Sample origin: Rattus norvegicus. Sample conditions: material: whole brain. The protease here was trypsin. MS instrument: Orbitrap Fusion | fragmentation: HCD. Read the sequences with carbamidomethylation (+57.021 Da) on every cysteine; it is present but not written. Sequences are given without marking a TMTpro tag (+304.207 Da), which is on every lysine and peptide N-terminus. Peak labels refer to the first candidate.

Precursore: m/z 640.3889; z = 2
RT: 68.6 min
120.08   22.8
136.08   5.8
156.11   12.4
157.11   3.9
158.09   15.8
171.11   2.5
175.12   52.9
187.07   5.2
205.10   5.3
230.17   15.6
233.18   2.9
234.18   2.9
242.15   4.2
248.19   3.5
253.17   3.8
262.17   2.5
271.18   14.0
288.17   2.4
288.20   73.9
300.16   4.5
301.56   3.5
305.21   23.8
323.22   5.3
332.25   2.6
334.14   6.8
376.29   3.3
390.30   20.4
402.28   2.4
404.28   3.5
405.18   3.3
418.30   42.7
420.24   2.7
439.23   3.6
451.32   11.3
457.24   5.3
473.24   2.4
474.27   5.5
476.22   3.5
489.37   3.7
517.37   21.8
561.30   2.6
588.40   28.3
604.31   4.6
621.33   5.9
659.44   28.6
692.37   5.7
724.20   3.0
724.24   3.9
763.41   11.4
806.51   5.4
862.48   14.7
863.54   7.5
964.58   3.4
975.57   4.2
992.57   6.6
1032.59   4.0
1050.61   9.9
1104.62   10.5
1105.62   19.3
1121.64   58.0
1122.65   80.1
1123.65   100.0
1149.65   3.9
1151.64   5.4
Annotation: 120.08: imm(F) | 157.11: y1-H2O | 158.09: y1-NH3 | 171.11: internal VA | 175.12: y1 | 187.07: internal GE | 205.10: internal FG | 242.15: internal VAA | 271.18: y2-NH3 | 288.20: y2 | 300.16: internal GEL | 305.21: cleaved tag | 334.14: internal FGE | 390.30: a1 | 405.18: internal AFGE | 418.30: b1 | 457.24: y4-NH3 | 474.27: y4 | 489.37: a2 | 517.37: b2 | 588.40: b3 | 604.31: y5-NH3 | 621.33: y5 | 659.44: b4 | 692.37: y6 | 763.41: y7 | 806.51: b5 | 862.48: y8 | 863.54: b6 | 964.58: a7 | 992.57: b7
Ranking:
  LVAAFGELR: 0.99
Modifications: only the fixed ones; Formula: C53[13C]7H99N13[15N]2O15; Precursor error: +0.9 ppm; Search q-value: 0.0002; Measured neutral mass: 1278.763 Da; Residues whose order the peaks leave open: none